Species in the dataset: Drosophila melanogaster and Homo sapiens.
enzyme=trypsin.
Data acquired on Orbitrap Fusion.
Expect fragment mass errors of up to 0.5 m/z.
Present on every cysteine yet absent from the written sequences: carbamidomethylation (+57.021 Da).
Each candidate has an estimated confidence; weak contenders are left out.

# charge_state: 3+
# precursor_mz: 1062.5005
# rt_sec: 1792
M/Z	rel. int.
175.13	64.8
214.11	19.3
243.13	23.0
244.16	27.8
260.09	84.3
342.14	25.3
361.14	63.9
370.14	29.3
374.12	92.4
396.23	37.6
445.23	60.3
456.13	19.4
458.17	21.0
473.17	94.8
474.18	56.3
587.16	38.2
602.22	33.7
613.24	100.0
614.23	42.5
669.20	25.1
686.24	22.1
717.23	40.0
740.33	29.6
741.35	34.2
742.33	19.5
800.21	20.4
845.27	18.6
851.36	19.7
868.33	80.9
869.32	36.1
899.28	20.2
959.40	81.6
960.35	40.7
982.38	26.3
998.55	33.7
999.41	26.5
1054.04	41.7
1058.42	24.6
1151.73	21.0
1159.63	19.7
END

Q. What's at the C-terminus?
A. R = arginine.

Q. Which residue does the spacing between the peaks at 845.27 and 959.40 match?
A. The residue matching the gap of 114.13 is asparagine (N), residue mass 114.04.

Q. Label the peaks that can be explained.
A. 175.13 = y1 | 243.13 = b2-NH3 | 260.09 = b2 | 361.14 = y2 | 374.12 = b3 | 456.13 = b4-NH3 or y3-H2O | 473.17 = b4 | 602.22 = y4 | 669.20 = b6 | 717.23 = y5 | 740.33 = b7 | 845.27 = y6 | 851.36 = b8-NH3 | 868.33 = b8 | 869.32 = b8 iso1 | 959.40 = y7 | 960.35 = y7 iso1 | 1058.42 = y8 | 1159.63 = y19++

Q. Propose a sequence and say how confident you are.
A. MQNVPVAQPSCLEVNVSNCVNQDQLWR
Estimated probability: 0.99

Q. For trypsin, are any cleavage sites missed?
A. Count: 0.

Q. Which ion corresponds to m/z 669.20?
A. m/z 669.20 = b6; the first 6 residues (MQNVPV), charge 1+.

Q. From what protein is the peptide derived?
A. RE70333p (cg1316, Q9VZE4, Drosophila melanogaster), residues 258 to 284.

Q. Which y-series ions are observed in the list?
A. y1, y2, y4, y5, y6, y7, y8 and y19.